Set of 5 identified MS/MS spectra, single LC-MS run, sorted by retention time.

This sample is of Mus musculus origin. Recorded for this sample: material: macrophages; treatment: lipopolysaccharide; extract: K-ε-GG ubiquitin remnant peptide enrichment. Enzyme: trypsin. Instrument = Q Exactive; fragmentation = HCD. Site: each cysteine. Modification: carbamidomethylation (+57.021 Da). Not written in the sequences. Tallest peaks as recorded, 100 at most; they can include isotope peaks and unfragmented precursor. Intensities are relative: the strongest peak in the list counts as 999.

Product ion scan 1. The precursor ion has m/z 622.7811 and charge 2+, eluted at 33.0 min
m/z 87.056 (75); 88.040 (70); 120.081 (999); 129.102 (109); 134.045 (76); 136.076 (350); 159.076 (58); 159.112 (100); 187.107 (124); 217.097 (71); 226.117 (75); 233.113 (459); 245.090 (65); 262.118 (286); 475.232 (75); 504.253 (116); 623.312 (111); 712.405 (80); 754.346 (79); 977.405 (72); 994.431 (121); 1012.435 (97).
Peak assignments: 87.06 immonium N; 88.04 immonium D; 120.08 immonium F; 134.05 y1+; 136.08 immonium Y; 159.11 internal SV-CO; 187.11 internal SV; 233.11 y2+; 245.09 b2-NH3+; 262.12 b2+; 504.25 b3+; 754.35 b5+; 994.43 b8-H2O+; 1012.44 b8+
Sequence: FNK(+114.04)SYNGSVD, probability 99%
Chemical formula: C53H77N15O20
Precursor error: +0.6 ppm
Matched intensity: 82%
Taxon: Mus musculus

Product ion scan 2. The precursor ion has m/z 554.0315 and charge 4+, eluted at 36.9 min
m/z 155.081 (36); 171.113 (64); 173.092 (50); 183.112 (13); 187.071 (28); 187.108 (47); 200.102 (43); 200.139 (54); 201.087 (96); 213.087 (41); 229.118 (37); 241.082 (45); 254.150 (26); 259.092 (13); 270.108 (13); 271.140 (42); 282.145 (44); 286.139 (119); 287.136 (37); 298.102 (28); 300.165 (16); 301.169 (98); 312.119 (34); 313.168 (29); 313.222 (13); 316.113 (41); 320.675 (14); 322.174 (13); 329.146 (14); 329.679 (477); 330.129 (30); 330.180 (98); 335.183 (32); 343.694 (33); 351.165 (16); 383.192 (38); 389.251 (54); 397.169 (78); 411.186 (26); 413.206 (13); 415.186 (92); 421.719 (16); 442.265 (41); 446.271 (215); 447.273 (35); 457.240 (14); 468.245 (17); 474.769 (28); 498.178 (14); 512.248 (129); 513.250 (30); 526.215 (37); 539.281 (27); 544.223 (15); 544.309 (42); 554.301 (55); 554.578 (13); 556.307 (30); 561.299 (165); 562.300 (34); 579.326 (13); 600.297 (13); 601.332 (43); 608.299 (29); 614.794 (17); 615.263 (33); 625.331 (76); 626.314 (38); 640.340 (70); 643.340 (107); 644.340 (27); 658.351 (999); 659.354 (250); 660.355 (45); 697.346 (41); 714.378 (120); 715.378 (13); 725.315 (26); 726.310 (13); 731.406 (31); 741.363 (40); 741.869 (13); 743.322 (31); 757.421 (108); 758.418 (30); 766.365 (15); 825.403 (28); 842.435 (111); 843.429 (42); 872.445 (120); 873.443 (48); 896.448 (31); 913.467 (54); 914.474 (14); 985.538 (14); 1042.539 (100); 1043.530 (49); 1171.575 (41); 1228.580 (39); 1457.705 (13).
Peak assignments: 171.11 internal GL; 173.09 internal AE-CO; 183.11 b2-NH3+; 187.07 internal EG; 200.10 internal AQ; 200.14 b2+; 201.09 internal AE; 213.09 internal PD; 229.12 internal LD; 241.08 internal EE-H2O; 259.09 internal EE; 270.11 internal PDG; 271.14 internal AQA; 286.14 internal GLD; 287.14 internal SAQ; 298.10 internal EEG-H2O; 300.17 internal GK(+114.04); 312.12 internal AEE-H2O; 313.17 b6-H2O++; 313.22 b3+; 316.11 internal EEG; 320.68 y5-H2O++; 322.17 b6++; 329.15 internal QAE; 329.68 y5++; 330.13 internal AEE; 330.18 y5++ M+1; 389.25 y2+; 413.21 b8-NH3++; 421.72 b8++; 442.27 b4+; 446.27 y3+; 447.27 y3+ M+1; 457.24 b9++; 512.25 internal PDGK(+114.04); 513.25 internal PDGK(+114.04) M+1; 539.28 b5-NH3+; 556.31 b5+; 561.30 y4+; 562.30 y4+ M+1; 614.79 b12++; 625.33 b6-H2O+; 626.31 b6-NH3+; 640.34 y5-H2O+; 643.34 b6+; 644.34 b6+ M+1; 658.35 y5+; 659.35 y5+ M+1; 660.36 y5+ M+2; 697.35 b7-NH3+; 714.38 b7+; 715.38 b7+ M+1; 741.36 y13-H2O++; 741.87 y13-H2O++ M+1; 757.42 y6+; 758.42 y6+ M+1; 825.40 b8-NH3+; 842.44 b8+; 872.45 y7+; 873.44 y7+ M+1; 896.45 b9-NH3+; 913.47 b9+; 914.47 b9+ M+1; 985.54 y8+; 1228.58 b12+
Sequence: AKLENSAQAEEGLDVPDGK(+114.04)K, probability 99%
Chemical formula: C92H153N27O36
Precursor error: -0.1 ppm
Matched intensity: 79%
Taxon: Mus musculus

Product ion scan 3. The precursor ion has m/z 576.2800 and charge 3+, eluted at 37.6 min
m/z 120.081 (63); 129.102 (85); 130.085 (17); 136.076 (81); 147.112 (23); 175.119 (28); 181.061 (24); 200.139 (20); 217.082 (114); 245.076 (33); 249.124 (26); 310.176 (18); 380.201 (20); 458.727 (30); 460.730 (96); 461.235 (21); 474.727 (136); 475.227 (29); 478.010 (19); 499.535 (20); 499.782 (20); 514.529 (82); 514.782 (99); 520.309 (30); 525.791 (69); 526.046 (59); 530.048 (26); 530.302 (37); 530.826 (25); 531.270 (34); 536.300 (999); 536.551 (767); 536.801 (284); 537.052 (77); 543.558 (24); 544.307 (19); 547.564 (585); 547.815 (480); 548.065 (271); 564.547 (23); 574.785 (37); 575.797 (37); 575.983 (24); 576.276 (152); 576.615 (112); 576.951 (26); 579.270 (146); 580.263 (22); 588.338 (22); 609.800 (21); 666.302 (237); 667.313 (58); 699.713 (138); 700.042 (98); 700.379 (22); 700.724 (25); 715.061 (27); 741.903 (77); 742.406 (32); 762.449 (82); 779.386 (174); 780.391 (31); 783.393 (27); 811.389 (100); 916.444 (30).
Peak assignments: 120.08 immonium F; 175.12 y1+; 380.20 b2+; 458.73 y7++; 474.73 b7++; 475.23 b7++ M+1; 531.27 b8++; 576.28 precursor+++; 576.62 precursor+++ M+1; 576.95 precursor+++ M+2; 579.27 y4+; 666.30 y5+; 779.39 y6+; 780.39 y6+ M+1; 783.39 a6+; 811.39 b6+; 916.44 y7+
Sequence: HK(+114.04)NMSVHLSPCFR, probability 99%
Chemical formula: C73H115N25O20S2
Precursor error: -0.6 ppm
Matched intensity: 21%

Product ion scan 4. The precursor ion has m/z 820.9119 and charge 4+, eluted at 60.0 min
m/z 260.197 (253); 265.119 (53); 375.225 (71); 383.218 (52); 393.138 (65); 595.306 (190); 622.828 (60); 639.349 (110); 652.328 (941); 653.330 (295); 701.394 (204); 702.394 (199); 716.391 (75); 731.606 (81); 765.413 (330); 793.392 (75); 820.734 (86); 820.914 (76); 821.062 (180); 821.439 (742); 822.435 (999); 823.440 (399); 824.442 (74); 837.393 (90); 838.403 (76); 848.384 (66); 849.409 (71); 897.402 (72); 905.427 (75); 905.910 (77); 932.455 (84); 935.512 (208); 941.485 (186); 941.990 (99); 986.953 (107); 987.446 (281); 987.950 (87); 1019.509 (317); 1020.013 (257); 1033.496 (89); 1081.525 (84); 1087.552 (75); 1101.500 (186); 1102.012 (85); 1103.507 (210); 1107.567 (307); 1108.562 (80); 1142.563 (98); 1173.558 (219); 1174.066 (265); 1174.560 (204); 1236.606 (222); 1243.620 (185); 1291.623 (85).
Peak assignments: 260.20 y2+; 375.23 y3+; 383.22 y7++; 393.14 internal GGYD; 595.31 y5+; 639.35 internal PGKENI; 652.33 y6+; 653.33 y6+ M+1; 765.41 y7+; 820.91 precursor++++; 935.51 y9+; 941.49 b17++; 941.99 b17++ M+1; 1019.51 y19++; 1020.01 y19++ M+1; 1087.55 b19++; 1107.57 y11+; 1108.56 y11+ M+1; 1142.56 b10+; 1173.56 b21++; 1174.07 b21++ M+1; 1174.56 b21++ M+2; 1236.61 y12+; 1243.62 b11+
Sequence: LALDQK(+114.04)SSGQTPGKENIYEGDLGLGGYDLK, probability 90%
Chemical formula: C142H226N38O51
Precursor error: -2.3 ppm
Matched intensity: 50%
Taxon: Mus musculus

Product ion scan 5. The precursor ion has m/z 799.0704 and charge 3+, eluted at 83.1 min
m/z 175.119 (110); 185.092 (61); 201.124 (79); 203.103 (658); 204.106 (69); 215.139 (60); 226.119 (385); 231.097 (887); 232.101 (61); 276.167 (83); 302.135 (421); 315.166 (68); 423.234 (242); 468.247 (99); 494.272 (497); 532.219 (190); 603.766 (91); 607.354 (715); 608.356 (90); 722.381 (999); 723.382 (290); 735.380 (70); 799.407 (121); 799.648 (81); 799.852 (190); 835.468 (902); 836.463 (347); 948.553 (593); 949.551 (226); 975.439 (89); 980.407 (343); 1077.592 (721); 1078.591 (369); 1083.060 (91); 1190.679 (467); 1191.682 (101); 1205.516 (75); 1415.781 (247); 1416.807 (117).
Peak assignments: 175.12 y1+; 203.10 a2+; 204.11 a2+ M+1; 226.12 internal PQ; 231.10 b2+; 232.10 b2+ M+1; 276.17 y2+; 302.14 b3+; 423.23 y3+; 468.25 internal PQLE; 494.27 y4+; 532.22 internal K(+114.04)EC; 607.35 y5+; 608.36 y5+ M+1; 722.38 y6+; 723.38 y6+ M+1; 835.47 y7+; 948.55 y8+; 949.55 y8+ M+1; 980.41 b7+; 1077.59 y9+; 1078.59 y9+ M+1; 1083.06 y17++; 1190.68 y10+; 1191.68 y10+ M+1; 1205.52 b9+; 1415.78 y12+
Sequence: TEAFK(+114.04)ECPQLELLDLAFTR, probability 99%
Chemical formula: C106H167N27O34S
Precursor error: +0.2 ppm
Matched intensity: 88%
Taxon: Mus musculus